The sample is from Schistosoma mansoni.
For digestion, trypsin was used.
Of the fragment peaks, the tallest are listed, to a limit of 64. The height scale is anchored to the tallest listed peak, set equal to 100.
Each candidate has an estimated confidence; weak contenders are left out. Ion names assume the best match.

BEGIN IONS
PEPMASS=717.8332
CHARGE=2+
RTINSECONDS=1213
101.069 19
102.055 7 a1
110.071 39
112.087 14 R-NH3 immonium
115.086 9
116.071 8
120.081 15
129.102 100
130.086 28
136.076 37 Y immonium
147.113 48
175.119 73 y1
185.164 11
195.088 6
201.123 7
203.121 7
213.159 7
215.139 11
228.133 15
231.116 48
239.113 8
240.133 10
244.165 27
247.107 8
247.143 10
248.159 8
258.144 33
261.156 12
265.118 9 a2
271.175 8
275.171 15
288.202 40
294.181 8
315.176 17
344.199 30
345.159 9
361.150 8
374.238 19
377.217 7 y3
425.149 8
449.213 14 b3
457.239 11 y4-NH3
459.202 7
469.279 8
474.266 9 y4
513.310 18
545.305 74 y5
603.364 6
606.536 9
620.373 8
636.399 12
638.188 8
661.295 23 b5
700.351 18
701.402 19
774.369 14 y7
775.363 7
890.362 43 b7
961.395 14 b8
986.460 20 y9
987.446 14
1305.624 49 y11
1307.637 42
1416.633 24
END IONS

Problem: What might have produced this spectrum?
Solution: EYRPDNDAPTTR, probability 99%